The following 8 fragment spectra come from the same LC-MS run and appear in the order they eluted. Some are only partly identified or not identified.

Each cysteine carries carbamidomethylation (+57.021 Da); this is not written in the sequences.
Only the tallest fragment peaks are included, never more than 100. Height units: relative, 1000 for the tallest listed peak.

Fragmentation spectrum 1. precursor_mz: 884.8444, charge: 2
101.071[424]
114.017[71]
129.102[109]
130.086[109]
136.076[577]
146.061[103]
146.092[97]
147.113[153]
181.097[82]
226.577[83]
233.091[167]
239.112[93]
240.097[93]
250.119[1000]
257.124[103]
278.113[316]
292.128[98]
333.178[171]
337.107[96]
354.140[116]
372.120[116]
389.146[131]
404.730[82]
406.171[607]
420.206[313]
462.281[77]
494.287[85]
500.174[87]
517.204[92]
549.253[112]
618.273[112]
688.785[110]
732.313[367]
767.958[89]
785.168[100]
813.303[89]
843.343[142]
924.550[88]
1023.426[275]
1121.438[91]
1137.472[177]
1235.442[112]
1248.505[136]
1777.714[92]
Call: NYQQNYQNS[Phospho]ESGEK (prob. 95%)
Modified residues: phosphorylation on S9
Precursor error: +0.3 ppm
Precursor neutral mass: 1767.674 Da
Fragment annotation:
y1 147.113
y3 333.178
y4 420.206
y5 549.253
y10 1235.442
b2 278.113
b3 406.171
y1-H2O 129.102
y1-NH3 130.086
y6-H3PO4 618.273
y7-H3PO4 732.313
y9-H3PO4 1023.426
y10-H3PO4 1137.472
b3-NH3 389.146
b4-NH3 517.204
a2 250.119
int(QQ) 257.124
int(YQ) 292.128
Imm-Q 101.071
Imm-Y 136.076

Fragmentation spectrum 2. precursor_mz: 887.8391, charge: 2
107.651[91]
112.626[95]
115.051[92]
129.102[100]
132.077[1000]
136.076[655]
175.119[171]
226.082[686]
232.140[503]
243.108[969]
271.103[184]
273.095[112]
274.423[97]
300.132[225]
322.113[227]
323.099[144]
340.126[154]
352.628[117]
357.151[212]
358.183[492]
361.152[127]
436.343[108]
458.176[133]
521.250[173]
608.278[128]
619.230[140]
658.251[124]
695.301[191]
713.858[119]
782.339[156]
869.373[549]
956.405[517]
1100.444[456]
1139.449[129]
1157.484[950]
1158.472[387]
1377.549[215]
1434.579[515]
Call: NQGGYGGSSSSSSYGS[Phospho]GR (prob. 99%)
Modified residues: phosphorylation on S16
Precursor error: +2.5 ppm
Precursor neutral mass: 1773.664 Da
Fragment annotation:
y1 175.119
y2 232.140
b2 243.108
b3 300.132
b4 357.151
y4-H3PO4 358.183
y5-H3PO4 521.250
y6-H3PO4 608.278
y8-H3PO4 782.339
y9-H3PO4 869.373
y10-H3PO4 956.405
y13-H3PO4 1157.484
y16-H3PO4 1434.579
b2-NH3 226.082
b4-NH3 340.126
int(GG) 115.051
Imm-Y 136.076

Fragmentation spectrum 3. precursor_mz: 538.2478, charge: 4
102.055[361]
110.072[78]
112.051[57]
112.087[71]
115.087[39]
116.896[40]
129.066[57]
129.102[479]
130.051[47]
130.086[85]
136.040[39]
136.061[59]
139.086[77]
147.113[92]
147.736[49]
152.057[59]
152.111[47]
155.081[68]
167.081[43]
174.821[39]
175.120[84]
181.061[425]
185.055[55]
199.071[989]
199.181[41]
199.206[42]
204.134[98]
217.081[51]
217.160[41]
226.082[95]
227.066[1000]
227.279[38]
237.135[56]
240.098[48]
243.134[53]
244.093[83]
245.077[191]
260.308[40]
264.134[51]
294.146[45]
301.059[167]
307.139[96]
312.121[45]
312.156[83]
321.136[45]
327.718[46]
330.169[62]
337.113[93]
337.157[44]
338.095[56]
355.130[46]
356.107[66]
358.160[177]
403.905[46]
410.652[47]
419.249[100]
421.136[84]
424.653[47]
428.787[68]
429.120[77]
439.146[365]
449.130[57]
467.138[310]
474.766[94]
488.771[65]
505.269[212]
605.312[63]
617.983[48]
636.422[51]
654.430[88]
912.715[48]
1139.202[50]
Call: EDILENEDEQNS[Phospho]PPKKGK (prob. 90%)
Modified residues: phosphorylation on S12
Precursor error: +2.1 ppm
Precursor neutral mass: 2148.962 Da
Fragment annotation:
y1 147.113
y2 204.134
y6 654.430
y6²⁺ 327.718
b2 245.077
b3 358.160
y1-H2O 129.102
y1-NH3 130.086
y8-H3PO4²⁺ 419.249
y11-H3PO4²⁺ 605.312
b2-H2O 227.066
a1 102.055
a2 217.081
a3 330.169

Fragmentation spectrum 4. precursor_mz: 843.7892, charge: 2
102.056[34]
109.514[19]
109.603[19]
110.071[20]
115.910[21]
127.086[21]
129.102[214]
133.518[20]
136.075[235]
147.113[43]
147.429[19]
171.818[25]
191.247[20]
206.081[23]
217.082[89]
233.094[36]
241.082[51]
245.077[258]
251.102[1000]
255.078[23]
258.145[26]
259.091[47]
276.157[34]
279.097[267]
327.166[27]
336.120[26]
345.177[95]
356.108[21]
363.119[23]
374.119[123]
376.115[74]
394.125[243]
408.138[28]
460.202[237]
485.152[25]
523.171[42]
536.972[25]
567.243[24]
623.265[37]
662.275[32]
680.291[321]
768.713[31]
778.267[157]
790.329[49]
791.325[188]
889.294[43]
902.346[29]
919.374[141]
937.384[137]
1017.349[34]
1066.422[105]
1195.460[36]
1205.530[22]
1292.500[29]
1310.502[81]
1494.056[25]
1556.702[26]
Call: DYDEEEQGYDS[Phospho]EK (prob. 99%)
Modified residues: phosphorylation on S11
Precursor error: +1.2 ppm
Precursor neutral mass: 1685.564 Da
Fragment annotation:
y1 147.113
y2 276.157
y6 778.267
b2 279.097
b3 394.125
b4 523.171
y1-H2O 129.102
y2-H2O 258.145
y3-H3PO4 345.177
y4-H3PO4 460.202
y5-H3PO4 623.265
y6-H3PO4 680.291
y7-NH3 889.294
y8-H3PO4 937.384
y8-H2O 1017.349
y9-H3PO4 1066.422
y11-H3PO4 1310.502
b3-H2O 376.115
a2 251.102
int(DE-CO) 217.082
int(EE-H2O) 241.082
int(DE) 245.077
int(EE) 259.091
int(GYD) 336.120
int(DEE-H2O) 356.108
int(DEE) 374.119
int(YDE) 408.138
Imm-E 102.056
Imm-Y 136.075

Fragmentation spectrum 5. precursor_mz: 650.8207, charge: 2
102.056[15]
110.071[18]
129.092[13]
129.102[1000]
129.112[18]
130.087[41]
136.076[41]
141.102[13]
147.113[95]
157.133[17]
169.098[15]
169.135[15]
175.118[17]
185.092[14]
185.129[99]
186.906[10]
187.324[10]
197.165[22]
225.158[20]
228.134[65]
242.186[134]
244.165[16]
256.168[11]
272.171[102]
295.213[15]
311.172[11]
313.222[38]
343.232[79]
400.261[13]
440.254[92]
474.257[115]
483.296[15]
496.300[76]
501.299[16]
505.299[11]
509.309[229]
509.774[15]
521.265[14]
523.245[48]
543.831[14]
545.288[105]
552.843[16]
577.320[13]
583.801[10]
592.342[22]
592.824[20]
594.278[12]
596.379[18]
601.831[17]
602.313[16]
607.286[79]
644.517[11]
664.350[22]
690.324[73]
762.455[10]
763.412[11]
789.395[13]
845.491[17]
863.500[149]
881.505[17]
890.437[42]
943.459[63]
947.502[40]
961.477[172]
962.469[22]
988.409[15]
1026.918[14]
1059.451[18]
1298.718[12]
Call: LKATVT[Phospho]PS[Phospho]PVK (prob. 98%)
Modified residues: phosphorylation on T6 and phosphorylation on S8
Precursor error: +2.1 ppm
Precursor neutral mass: 1299.627 Da
Fragment annotation:
y1 147.113
y3 343.232
y5 607.286
y8 988.409
y9 1059.451
y10²⁺ 594.278
b2 242.186
b3 313.222
y1-H2O 129.102
y1-NH3 130.087
y5-H3PO4 509.309
y6-H3PO4 690.324
y7-H3PO4 789.395
y8-H3PO4 890.437
y9-H3PO4 961.477
y10-H3PO4²⁺ 545.288
b2-NH3 225.158
b3-H2O 295.213
b6-H3PO4 596.379
precursor-H3PO4²⁺ 601.831

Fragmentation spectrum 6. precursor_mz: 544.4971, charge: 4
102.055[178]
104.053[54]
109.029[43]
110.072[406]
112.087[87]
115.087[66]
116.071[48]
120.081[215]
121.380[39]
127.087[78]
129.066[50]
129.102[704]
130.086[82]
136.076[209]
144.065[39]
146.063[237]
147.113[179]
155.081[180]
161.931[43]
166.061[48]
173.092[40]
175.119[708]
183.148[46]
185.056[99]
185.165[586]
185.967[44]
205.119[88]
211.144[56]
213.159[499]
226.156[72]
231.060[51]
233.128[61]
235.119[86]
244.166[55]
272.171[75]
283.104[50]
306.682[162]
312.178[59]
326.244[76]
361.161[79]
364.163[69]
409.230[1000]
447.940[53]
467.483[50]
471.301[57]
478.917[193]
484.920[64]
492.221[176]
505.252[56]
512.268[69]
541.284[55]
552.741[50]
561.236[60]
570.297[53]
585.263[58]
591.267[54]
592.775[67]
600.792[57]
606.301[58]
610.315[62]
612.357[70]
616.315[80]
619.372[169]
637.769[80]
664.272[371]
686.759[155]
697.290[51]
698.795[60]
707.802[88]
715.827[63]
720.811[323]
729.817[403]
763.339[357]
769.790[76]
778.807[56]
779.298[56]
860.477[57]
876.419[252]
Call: DDTS[Phospho]RYDERPGPSPLPHR (prob. 50%); else DDT[Phospho]SRYDERPGPSPLPHR (prob. 30%); else DDTSRY[Phospho]DERPGPSPLPHR (prob. 10%)
Precursor neutral mass: 2173.959 Da
Fragment annotation under the best match:
y1 175.119
y2 312.178
y3 409.230
y3²⁺ 205.119
y5 619.372
y8 860.477
b2 231.060
b11²⁺ 686.759
b13²⁺ 778.807
b11-H3PO4²⁺ 637.769
b13-H3PO4²⁺ 729.817
b13-H2O²⁺ 769.790
Imm-E 102.055
Imm-H 110.072
Imm-R-NH3 112.087
Imm-Y 136.076

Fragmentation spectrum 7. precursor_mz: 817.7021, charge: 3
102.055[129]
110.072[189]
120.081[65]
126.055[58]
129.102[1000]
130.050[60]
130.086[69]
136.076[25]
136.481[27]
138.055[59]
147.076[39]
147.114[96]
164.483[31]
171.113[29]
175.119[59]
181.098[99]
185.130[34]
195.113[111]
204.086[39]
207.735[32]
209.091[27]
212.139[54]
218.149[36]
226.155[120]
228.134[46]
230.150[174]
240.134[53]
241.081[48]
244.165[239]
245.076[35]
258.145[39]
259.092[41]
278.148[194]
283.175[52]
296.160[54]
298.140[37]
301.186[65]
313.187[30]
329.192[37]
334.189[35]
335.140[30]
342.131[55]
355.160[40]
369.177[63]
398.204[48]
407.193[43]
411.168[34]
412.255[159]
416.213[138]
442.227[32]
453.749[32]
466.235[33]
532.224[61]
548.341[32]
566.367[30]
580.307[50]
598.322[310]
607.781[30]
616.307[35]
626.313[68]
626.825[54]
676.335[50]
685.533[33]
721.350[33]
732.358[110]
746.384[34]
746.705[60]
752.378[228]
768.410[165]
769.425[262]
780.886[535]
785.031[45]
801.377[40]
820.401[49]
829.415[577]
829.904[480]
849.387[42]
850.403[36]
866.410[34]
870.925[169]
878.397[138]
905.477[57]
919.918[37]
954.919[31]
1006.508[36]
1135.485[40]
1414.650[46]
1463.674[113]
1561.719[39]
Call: TKADVT[Phospho]PPPDGSTTHNLEVS[Phospho]PK (prob. 99%)
Modified residues: phosphorylation on T6 and phosphorylation on S20
Precursor error: +3.1 ppm
Precursor neutral mass: 2450.084 Da
Fragment annotation:
y1 147.114
y2 244.165
y3 411.168
y7 866.410
y14 1561.719
y16²⁺ 878.397
b2 230.150
b3 301.186
b4 416.213
b5²⁺ 258.145
y1-H2O 129.102
y1-NH3 130.086
y2-H2O 226.155
y3-H3PO4 313.187
y4-H3PO4 412.255
y7-H3PO4 768.410
y7-NH3 849.387
y8-H3PO4 905.477
y12-H3PO4²⁺ 626.313
y14-H3PO4²⁺ 732.358
y15-H3PO4²⁺ 780.886
y16-H3PO4²⁺ 829.415
y17-H3PO4²⁺ 919.918
b2-H2O 212.139
b3-H2O 283.175
b4-H2O 398.204
b6-H3PO4 598.322
b16-H3PO4²⁺ 801.377
precursor-H3PO4³⁺ 785.031
int(PP) 195.113
int(NL) 228.134
int(PPPD) 407.193
Imm-E 102.055
Imm-H 110.072

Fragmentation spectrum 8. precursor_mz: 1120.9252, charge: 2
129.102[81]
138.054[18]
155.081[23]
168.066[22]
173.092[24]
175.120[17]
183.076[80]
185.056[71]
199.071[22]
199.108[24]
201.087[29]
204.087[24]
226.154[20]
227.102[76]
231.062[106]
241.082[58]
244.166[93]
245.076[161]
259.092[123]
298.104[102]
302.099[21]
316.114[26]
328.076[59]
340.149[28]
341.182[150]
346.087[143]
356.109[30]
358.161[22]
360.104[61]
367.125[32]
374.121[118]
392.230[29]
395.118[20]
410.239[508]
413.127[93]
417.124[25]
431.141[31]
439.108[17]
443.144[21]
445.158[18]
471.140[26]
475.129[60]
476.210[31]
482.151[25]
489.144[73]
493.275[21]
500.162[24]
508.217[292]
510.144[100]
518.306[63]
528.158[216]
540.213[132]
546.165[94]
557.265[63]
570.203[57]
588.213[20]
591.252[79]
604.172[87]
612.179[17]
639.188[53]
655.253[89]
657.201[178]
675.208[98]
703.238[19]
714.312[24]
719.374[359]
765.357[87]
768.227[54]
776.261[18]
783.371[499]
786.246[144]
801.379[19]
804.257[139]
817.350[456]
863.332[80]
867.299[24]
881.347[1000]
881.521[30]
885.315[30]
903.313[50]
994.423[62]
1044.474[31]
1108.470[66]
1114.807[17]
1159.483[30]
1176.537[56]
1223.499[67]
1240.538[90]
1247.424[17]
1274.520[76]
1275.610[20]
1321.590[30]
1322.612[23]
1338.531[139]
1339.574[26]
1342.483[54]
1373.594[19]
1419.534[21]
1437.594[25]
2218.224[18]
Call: EADDDEEVDDNIPEM[Oxidation]PS[Phospho]PK (prob. 99%)
Modified residues: oxidation on M15 and phosphorylation on S17
Precursor error: +0.3 ppm
Precursor neutral mass: 2239.836 Da
Fragment annotation:
y2 244.166
y4 508.217
y5 655.253
y7 881.347
y8 994.423
y9 1108.470
y10 1223.499
y11 1338.531
y12 1437.594
b2 201.087
b3 316.114
b4 431.141
b5 546.165
b6 675.208
b7 804.257
b8 903.313
b11 1247.424
y1-H2O 129.102
y2-H2O 226.154
y4-H3PO4 410.239
y5-H3PO4 557.265
y5-CH4SO 591.252
y7-H3PO4 783.371
y7-CH4SO 817.350
y7-H2O 863.332
y9-CH4SO 1044.474
y11-H3PO4 1240.538
y12-CH4SO 1373.594
b2-H2O 183.076
b3-H2O 298.104
b4-H2O 413.127
b5-H2O 528.158
b6-H2O 657.201
b7-H2O 786.246
b8-H2O 885.315
b12-H2O 1342.483
a2 173.092
a7 776.261
int(PE-CO) 199.108
int(PE) 227.102
int(DD) 231.062
int(EE-H2O) 241.082
int(DE) 245.076
int(EE) 259.092
int(ADD) 302.099
int(EEV-H2O) 340.149
int(DDD) 346.087
int(DEE-H2O) 356.109
int(EEV) 358.161
int(DDE) 360.104
int(DEE) 374.121
int(ADDD) 417.124
int(DDDE) 475.129
int(DDEE) 489.144

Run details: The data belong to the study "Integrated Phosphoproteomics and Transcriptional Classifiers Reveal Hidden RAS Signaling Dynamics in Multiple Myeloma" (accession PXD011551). The sample is from Homo sapiens. Sample details: health: multiple myeloma; strain: AMO-1; extract: phosphopeptide enrichment (Fe3+-IMAC). Digested with trypsin. MS/MS on Q Exactive Plus, fragmentation by HCD.